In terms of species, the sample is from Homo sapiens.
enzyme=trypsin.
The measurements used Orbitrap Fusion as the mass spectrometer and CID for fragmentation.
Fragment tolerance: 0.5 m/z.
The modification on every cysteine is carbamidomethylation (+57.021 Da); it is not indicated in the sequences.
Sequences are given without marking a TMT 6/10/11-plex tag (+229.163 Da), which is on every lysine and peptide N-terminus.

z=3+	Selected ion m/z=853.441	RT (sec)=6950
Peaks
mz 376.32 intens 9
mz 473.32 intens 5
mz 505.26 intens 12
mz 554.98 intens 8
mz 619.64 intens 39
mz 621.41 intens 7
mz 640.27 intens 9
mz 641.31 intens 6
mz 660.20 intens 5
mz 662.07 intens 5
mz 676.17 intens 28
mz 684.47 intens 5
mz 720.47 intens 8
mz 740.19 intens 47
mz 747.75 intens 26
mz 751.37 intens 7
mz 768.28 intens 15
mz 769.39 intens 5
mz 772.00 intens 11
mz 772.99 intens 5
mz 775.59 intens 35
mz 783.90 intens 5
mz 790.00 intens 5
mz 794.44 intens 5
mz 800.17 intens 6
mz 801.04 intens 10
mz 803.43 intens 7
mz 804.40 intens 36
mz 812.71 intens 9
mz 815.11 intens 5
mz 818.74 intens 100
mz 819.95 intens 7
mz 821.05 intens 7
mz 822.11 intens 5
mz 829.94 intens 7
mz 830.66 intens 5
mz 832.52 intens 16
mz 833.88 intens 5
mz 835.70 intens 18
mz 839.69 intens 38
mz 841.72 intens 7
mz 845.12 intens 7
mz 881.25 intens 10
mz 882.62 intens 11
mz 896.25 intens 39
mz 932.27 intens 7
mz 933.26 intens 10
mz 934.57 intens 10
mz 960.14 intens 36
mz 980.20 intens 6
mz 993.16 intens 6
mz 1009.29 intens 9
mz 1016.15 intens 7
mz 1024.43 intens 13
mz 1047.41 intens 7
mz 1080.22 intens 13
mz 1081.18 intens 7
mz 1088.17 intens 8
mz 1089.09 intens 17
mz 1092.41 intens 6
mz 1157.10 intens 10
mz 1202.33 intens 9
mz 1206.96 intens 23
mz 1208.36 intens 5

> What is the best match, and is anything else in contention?
  LHEEEIQELQAQIQEQHVQ	0.99

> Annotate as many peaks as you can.
b10(2+) (740.19) | b8(2+) (619.64) | b13(2+) (896.25) | b12(2+) (839.69) | b14(2+) (960.14) | b11(2+) (775.59) | b9(2+) (676.17) | b18(2+) (1206.96) | y6 (768.28) | y9 or b16-NH3(2+) (1080.22) | b15(2+) (1024.43) | y8(2+) (505.26) | y7 (881.25) | b17(2+) (1157.10) | y8 (1009.29) | y5 (640.27) | b7(2+) (554.98) | y6 iso1 (769.39) | y10 (1208.36) | y13(2+) (790.00)

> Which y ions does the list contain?
y5, y6, y7, y8, y10 and y13.

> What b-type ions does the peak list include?
b7, b8, b9, b10, b11, b12, b13, b14, b15, b17 and b18.

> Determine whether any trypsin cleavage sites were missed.
None.